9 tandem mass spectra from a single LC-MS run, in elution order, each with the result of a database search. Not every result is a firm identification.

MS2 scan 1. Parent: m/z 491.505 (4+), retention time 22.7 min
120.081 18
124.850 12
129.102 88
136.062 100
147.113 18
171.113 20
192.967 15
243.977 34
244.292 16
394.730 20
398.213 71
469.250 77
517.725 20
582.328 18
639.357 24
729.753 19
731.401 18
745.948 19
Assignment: KKSSSEAKPTS[+79.9663]LGLAGGHK [25%]; else KKS[+79.9663]SSEAKPTSLGLAGGHK [15%]; else KKSSS[+79.9663]EAKPTSLGLAGGHK [15%]; else KKSS[+79.9663]SEAKPTSLGLAGGHK [15%]; else something unlisted [30%]
Observed mass: 1961.991 Da
Matched peaks, assuming the first:
120.081 18 n/a
124.850 12 n/a
129.102 88 b2 2+
136.062 100 n/a
147.113 18 y1
171.113 20 int. LG
192.967 15 n/a
243.977 34 n/a
244.292 16 n/a
394.730 20 n/a
398.213 71 y4
469.250 77 y5
517.725 20 n/a
582.328 18 y6
639.357 24 y7
729.753 19 n/a
731.401 18 n/a
745.948 19 n/a

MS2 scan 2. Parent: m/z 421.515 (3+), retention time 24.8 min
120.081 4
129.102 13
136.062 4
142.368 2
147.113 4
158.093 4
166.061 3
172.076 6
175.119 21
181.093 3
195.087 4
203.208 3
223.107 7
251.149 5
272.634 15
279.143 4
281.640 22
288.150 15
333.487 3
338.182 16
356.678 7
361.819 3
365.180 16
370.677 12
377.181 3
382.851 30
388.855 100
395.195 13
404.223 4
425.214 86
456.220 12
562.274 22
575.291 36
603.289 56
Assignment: RTES[+79.9663]FHSYR [60%]; else RT[+79.9663]ESFHSYR [40%]
Source protein: BTB/POZ domain-containing protein KCTD3 (KCTD3, Q9Y597)
Observed mass: 1261.523 Da
Matched peaks, assuming the first:
120.081 4 imm. F
129.102 13 n/a
136.062 4 n/a
142.368 2 n/a
147.113 4 n/a
158.093 4 y1-NH3
166.061 3 n/a
172.076 6 n/a
175.119 21 y1
181.093 3 n/a
195.087 4 n/a
203.208 3 n/a
223.107 7 n/a
251.149 5 n/a
272.634 15 y4-H2O 2+
279.143 4 n/a
281.640 22 y4 2+
288.150 15 n/a
333.487 3 n/a
338.182 16 y2
356.678 7 n/a
361.819 3 n/a
365.180 16 n/a
370.677 12 b6-H3PO4 2+
377.181 3 n/a
382.851 30 n/a
388.855 100 precursor-H3PO4 3+
395.195 13 n/a
404.223 4 n/a
425.214 86 y3
456.220 12 b4-H3PO4
562.274 22 y4
575.291 36 n/a
603.289 56 b5-H3PO4

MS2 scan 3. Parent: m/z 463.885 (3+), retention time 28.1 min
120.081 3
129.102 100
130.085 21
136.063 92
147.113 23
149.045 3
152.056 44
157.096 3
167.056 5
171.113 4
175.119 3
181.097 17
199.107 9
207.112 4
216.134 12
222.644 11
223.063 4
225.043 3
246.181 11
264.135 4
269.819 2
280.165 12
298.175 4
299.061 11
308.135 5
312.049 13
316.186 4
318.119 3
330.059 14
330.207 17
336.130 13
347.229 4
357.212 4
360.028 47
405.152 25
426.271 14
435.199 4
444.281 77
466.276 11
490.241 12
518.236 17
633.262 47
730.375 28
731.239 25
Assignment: [-17.0265]-QSHS[+79.9663]LDSKPTVK [95%]
Chemical formula: C56H93N16O23P
Backbone bonds with an ion: 6 of 11
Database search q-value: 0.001
Source protein: Rho GTPase-activating protein 31 (ARHGAP31, Q2M1Z3)
Observed mass: 1388.633 Da
Order not fixed by the main ion series: Q1-H3, S4-D6, S7-K8
Matched peaks:
120.081 3 n/a
129.102 100 y1-H2O
130.085 21 y1-NH3
136.063 92 n/a
147.113 23 y1
149.045 3 n/a
152.056 44 n/a
157.096 3 n/a
167.056 5 n/a
171.113 4 n/a
175.119 3 n/a
181.097 17 n/a
199.107 9 n/a
207.112 4 n/a
216.134 12 n/a
222.644 11 y4 2+
223.063 4 n/a
225.043 3 n/a
246.181 11 y2
264.135 4 n/a
269.819 2 n/a
280.165 12 int. PTV-H2O
298.175 4 int. PTV
299.061 11 n/a
308.135 5 a3
312.049 13 n/a
316.186 4 n/a
318.119 3 b3-H2O
330.059 14 n/a
330.207 17 y6 2+
336.130 13 b3
347.229 4 y3
357.212 4 n/a
360.028 47 n/a
405.152 25 b4-H3PO4
426.271 14 y4-H2O
435.199 4 n/a
444.281 77 y4
466.276 11 n/a
490.241 12 n/a
518.236 17 b5-H3PO4
633.262 47 b6-H3PO4
730.375 28 n/a
731.239 25 b6

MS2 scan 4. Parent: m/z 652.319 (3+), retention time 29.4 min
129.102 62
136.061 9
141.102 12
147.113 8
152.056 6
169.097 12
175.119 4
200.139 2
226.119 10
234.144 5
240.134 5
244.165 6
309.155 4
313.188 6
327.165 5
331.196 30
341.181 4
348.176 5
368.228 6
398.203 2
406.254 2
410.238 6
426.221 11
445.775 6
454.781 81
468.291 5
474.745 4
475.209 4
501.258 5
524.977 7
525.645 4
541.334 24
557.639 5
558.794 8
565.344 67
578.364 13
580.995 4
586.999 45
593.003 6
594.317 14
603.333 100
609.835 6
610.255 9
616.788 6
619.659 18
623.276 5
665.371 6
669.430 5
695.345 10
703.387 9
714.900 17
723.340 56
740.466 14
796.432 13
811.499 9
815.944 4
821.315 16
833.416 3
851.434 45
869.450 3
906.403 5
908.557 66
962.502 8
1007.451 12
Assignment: ADS[+79.9663]RES[+79.9663]LKPAAKPLPSK [99%]
Chemical formula: C78H137N23O31P2
Backbone bonds with an ion: 8 of 16
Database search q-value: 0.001
Source protein: Microtubule-associated protein 1B (MAP1B, P46821)
Observed mass: 1953.935 Da
Order not fixed by the main ion series: A1-K8, P13-L14
Matched peaks:
129.102 62 y1-H2O
136.061 9 n/a
141.102 12 n/a
147.113 8 y1
152.056 6 n/a
169.097 12 n/a
175.119 4 n/a
200.139 2 n/a
226.119 10 n/a
234.144 5 y2
240.134 5 int. PAA
244.165 6 n/a
309.155 4 n/a
313.188 6 y3-H2O
327.165 5 n/a
331.196 30 y3
341.181 4 n/a
348.176 5 n/a
368.228 6 int. KPAA
398.203 2 n/a
406.254 2 y8 2+
410.238 6 n/a
426.221 11 n/a
445.775 6 y9-H2O 2+
454.781 81 y9 2+
468.291 5 n/a
474.745 4 n/a
475.209 4 b8-H3PO4 2+
501.258 5 n/a
524.977 7 n/a
525.645 4 n/a
541.334 24 y5
557.639 5 n/a
558.794 8 n/a
565.344 67 n/a
578.364 13 int. PAAKPL
580.995 4 n/a
586.999 45 n/a
593.003 6 n/a
594.317 14 n/a
603.333 100 n/a
609.835 6 n/a
610.255 9 n/a
616.788 6 n/a
619.659 18 precursor-H3PO4 3+
623.276 5 n/a
665.371 6 n/a
669.430 5 y6
695.345 10 n/a
703.387 9 n/a
714.900 17 n/a
723.340 56 n/a
740.466 14 y7
796.432 13 n/a
811.499 9 y8
815.944 4 n/a
821.315 16 b7-H3PO4
833.416 3 n/a
851.434 45 n/a
869.450 3 n/a
906.403 5 n/a
908.557 66 y9
962.502 8 n/a
1007.451 12 n/a

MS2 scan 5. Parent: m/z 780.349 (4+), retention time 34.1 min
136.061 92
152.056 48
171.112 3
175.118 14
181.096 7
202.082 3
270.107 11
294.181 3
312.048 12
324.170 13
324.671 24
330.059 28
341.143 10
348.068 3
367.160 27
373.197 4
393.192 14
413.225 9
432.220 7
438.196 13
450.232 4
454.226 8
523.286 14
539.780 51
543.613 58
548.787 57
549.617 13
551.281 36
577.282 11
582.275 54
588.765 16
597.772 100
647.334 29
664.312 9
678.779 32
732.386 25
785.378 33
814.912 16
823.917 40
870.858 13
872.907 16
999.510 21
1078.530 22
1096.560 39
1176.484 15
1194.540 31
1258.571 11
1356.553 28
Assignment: NSQKHS[+79.9663]PTSEPTPPGDALPPVSS[+79.9663]PHTHR [50%]; else NSQKHS[+79.9663]PTSEPTPPGDALPPVS[+79.9663]SPHTHR [10%]; else NSQKHSPTS[+79.9663]EPTPPGDALPPVSS[+79.9663]PHTHR [10%]; else NSQKHSPT[+79.9663]SEPTPPGDALPPVSS[+79.9663]PHTHR [5%]; else something unlisted [25%]
Observed mass: 3117.367 Da
Matched peaks, assuming the first:
136.061 92 n/a
152.056 48 n/a
171.112 3 n/a
175.118 14 y1
181.096 7 n/a
202.082 3 b2
270.107 11 int. PGD
294.181 3 int. PPV
312.048 12 n/a
324.170 13 y5 2+
324.671 24 n/a
330.059 28 n/a
341.143 10 int. PGDA
348.068 3 n/a
367.160 27 int. PPGD
373.197 4 n/a
393.192 14 n/a
413.225 9 y3
432.220 7 n/a
438.196 13 int. PPGDA
450.232 4 int. PTPPG
454.226 8 int. PGDAL
523.286 14 n/a
539.780 51 n/a
543.613 58 n/a
548.787 57 y10-H3PO4 2+
549.617 13 n/a
551.281 36 int. PPGDAL
577.282 11 b5-H2O
582.275 54 y16 3+
588.765 16 y10-H2O 2+
597.772 100 y10 2+
647.334 29 y5
664.312 9 b6-H3PO4
678.779 32 b12-H2O 2+
732.386 25 n/a
785.378 33 n/a
814.912 16 n/a
823.917 40 y16-H3PO4 2+
870.858 13 b16 2+
872.907 16 y16 2+
999.510 21 y9-H3PO4
1078.530 22 n/a
1096.560 39 y10-H3PO4
1176.484 15 n/a
1194.540 31 y10
1258.571 11 n/a
1356.553 28 b12-H2O

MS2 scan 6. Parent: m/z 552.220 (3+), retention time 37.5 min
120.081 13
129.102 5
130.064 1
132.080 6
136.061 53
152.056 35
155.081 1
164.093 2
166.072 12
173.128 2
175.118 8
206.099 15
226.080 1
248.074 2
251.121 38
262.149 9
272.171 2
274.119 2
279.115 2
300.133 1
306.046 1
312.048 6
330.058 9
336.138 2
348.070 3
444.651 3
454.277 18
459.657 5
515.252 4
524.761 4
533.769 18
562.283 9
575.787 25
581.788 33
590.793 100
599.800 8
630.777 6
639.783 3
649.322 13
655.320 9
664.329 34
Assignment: MFGGPGTAS[+79.9663]RPSS[+79.9663]SR [25%]; else MFGGPGTAS[+79.9663]RPS[+79.9663]SSR [20%]; else MFGGPGT[+79.9663]ASRPSS[+79.9663]SR [10%]; else MFGGPGT[+79.9663]ASRPS[+79.9663]SSR [10%]; else something unlisted [35%]
Observed mass: 1653.638 Da
Matched peaks, assuming the first:
120.081 13 imm. F
129.102 5 n/a
130.064 1 n/a
132.080 6 n/a
136.061 53 n/a
152.056 35 n/a
155.081 1 n/a
164.093 2 n/a
166.072 12 n/a
173.128 2 n/a
175.118 8 y1
206.099 15 n/a
226.080 1 n/a
248.074 2 n/a
251.121 38 a2
262.149 9 y2
272.171 2 n/a
274.119 2 n/a
279.115 2 b2
300.133 1 n/a
306.046 1 n/a
312.048 6 n/a
330.058 9 n/a
336.138 2 b3
348.070 3 n/a
444.651 3 n/a
454.277 18 n/a
459.657 5 y7-H2O 2+
515.252 4 y5-H3PO4
524.761 4 n/a
533.769 18 n/a
562.283 9 n/a
575.787 25 n/a
581.788 33 n/a
590.793 100 n/a
599.800 8 n/a
630.777 6 n/a
639.783 3 y13-H3PO4 2+
649.322 13 n/a
655.320 9 n/a
664.329 34 n/a

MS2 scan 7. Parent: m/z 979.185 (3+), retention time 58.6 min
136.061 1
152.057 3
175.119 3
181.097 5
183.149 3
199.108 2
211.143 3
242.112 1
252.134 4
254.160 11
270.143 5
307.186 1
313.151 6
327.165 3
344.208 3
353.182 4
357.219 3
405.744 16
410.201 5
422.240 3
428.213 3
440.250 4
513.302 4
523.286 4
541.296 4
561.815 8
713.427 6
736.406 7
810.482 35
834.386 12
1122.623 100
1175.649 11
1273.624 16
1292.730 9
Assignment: RPAS[+79.9663]TAGLPTAGLPTATGLPSGAPPGVATIR [60%]; else RPAST[+79.9663]AGLPTAGLPTATGLPSGAPPGVATIR [25%]
Source protein: Protein MTSS 2 (MTSS2, Q765P7)
Observed mass: 2934.533 Da
Matched peaks, assuming the first:
136.061 1 n/a
152.057 3 n/a
175.119 3 y1
181.097 5 int. PT-H2O
183.149 3 int. LP-CO
199.108 2 int. PT
211.143 3 int. LP
242.112 1 int. PSG
252.134 4 int. PPG
254.160 11 b2
270.143 5 int. PTA
307.186 1 b3-H2O
313.151 6 int. PSGA
327.165 3 int. PTAG
344.208 3 n/a
353.182 4 n/a
357.219 3 y7 2+
405.744 16 y8 2+
410.201 5 int. PSGAP
422.240 3 int. PPGVA
428.213 3 int. PTATG
440.250 4 int. PTAGL
513.302 4 n/a
523.286 4 int. PPGVAT
541.296 4 int. PTATGL
561.815 8 y12 2+
713.427 6 y7
736.406 7 b8-H3PO4
810.482 35 y8
834.386 12 b8
1122.623 100 y12
1175.649 11 b13-H3PO4
1273.624 16 b13
1292.730 9 y14

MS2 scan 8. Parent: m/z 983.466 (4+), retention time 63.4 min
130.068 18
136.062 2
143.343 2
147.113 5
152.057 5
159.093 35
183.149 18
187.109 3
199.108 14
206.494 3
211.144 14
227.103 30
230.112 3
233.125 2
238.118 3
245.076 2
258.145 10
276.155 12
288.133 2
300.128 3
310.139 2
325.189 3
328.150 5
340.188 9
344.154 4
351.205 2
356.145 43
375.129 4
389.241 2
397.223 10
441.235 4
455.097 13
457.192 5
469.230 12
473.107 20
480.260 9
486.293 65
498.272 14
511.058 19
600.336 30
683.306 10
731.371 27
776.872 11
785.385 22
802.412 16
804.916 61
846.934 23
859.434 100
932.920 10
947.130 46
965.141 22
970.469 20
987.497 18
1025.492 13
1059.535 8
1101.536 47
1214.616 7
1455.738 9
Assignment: SAGQENLETLKS[+79.9663]PETQAPLWTPEEINQGAMNPLEK [60%]; else SAGQENLET[+79.9663]LKSPETQAPLWTPEEINQGAMNPLEK [15%]; else SAGQENLETLKSPET[+79.9663]QAPLWTPEEINQGAMNPLEK [10%]; else something unlisted [15%]
Source protein: Nestin (NES, P48681)
Observed mass: 3929.835 Da
Matched peaks, assuming the first:
130.068 18 y2-NH3 2+
136.062 2 n/a
143.343 2 n/a
147.113 5 y1
152.057 5 n/a
159.093 35 imm. W
183.149 18 int. PL-CO
187.109 3 n/a
199.108 14 int. TP
206.494 3 n/a
211.144 14 int. PL
227.103 30 int. PE
230.112 3 int. TQ
233.125 2 n/a
238.118 3 n/a
245.076 2 n/a
258.145 10 y2-H2O
276.155 12 y2
288.133 2 int. WT
300.128 3 int. NQG
310.139 2 int. PET-H2O
325.189 3 int. NPL
328.150 5 int. PET
340.188 9 int. PLE
344.154 4 b4
351.205 2 n/a
356.145 43 int. PEE
375.129 4 n/a
389.241 2 y3
397.223 10 int. PLW
441.235 4 n/a
455.097 13 n/a
457.192 5 int. TPEE
469.230 12 int. PEEI
473.107 20 n/a
480.260 9 n/a
486.293 65 y4
498.272 14 int. PLWT
511.058 19 n/a
600.336 30 y5
683.306 10 b7-NH3
731.371 27 y6
776.872 11 y14-NH3 2+
785.385 22 y14 2+
802.412 16 y7
804.916 61 n/a
846.934 23 n/a
859.434 100 y8
932.920 10 b17 2+
947.130 46 n/a
965.141 22 n/a
970.469 20 y9-NH3
987.497 18 y9
1025.492 13 b10-H2O
1059.535 8 n/a
1101.536 47 y10
1214.616 7 y11
1455.738 9 n/a

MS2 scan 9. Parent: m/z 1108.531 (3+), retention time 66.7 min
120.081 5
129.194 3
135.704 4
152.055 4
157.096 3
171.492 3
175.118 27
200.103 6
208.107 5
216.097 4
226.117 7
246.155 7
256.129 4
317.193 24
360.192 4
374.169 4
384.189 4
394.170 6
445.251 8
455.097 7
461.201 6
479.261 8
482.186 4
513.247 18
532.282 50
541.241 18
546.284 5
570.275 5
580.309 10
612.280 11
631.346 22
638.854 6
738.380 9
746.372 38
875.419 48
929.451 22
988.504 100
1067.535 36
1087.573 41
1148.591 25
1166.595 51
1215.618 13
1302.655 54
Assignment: TPQGPVSATVEVSS[+79.9663]PTGFAQSQVLEDVSQAAR [80%]; else TPQGPVSATVEVSSPT[+79.9663]GFAQSQVLEDVSQAAR [10%]; else TPQGPVSATVEVS[+79.9663]SPTGFAQSQVLEDVSQAAR [5%]
Source protein: Synemin (SYNM, O15061)
Observed mass: 3322.571 Da
Matched peaks, assuming the first:
120.081 5 imm. F
129.194 3 n/a
135.704 4 n/a
152.055 4 n/a
157.096 3 n/a
171.492 3 n/a
175.118 27 y1
200.103 6 int. AQ
208.107 5 n/a
216.097 4 int. QS
226.117 7 int. PQ
246.155 7 y2
256.129 4 int. PTG
317.193 24 y3
360.192 4 n/a
374.169 4 n/a
384.189 4 b4
394.170 6 n/a
445.251 8 y4
455.097 7 n/a
461.201 6 n/a
479.261 8 int. PQGPV
482.186 4 n/a
513.247 18 n/a
532.282 50 y5
541.241 18 n/a
546.284 5 n/a
570.275 5 n/a
580.309 10 b6
612.280 11 n/a
631.346 22 y6
638.854 6 n/a
738.380 9 b8
746.372 38 y7
875.419 48 y8
929.451 22 n/a
988.504 100 y9
1067.535 36 b11
1087.573 41 y10
1148.591 25 b12-H2O
1166.595 51 b12
1215.618 13 y11
1302.655 54 y12

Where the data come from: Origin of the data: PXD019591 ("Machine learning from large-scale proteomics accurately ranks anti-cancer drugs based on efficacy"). The sample comes from Homo sapiens. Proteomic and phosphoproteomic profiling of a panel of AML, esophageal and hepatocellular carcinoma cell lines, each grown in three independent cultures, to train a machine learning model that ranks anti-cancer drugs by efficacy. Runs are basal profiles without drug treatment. Experimental condition: material: cancer cell line. Enzyme used for proteolysis: trypsin. Acquired on Q Exactive Plus.